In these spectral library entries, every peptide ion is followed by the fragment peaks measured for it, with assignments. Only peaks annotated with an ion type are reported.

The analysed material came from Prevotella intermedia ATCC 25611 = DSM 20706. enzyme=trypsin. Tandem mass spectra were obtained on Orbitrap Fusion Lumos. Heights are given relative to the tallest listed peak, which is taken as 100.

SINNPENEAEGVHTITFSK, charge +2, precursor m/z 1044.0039
    129.102 (73%) "y1-H2O"
    147.112 (54%) "y1"
    173.128 (93%) "a2"
    199.108 (27%) "internal PE-CO"
    201.098 (26%) "internal NN-CO"
    201.123 (77%) "b2"
    227.103 (48%) "internal PE"
    228.134 (28%) "internal IN"
    229.093 (57%) "internal NN"
    234.145 (100%) "y2"
    244.094 (29%) "internal EN"
    315.165 (46%) "b3"
    341.146 (34%) "internal NPE"
    381.211 (41%) "y3"
    411.197 (25%) "b4-H2O"
    470.189 (30%) "internal PENE"
    482.261 (51%) "y4"
    638.276 (28%) "b6-NH3"
    696.395 (45%) "y6"
    829.899 (42%) "y15²⁺"
    833.451 (90%) "y7"
    989.539 (55%) "y9"
    1118.583 (41%) "y10"
    1189.615 (66%) "y11"
    1318.676 (31%) "y12"
    1432.707 (34%) "y13"
    1640.801 (37%) "y15-H2O"
    1658.793 (54%) "y15"
Probability correct: 0.99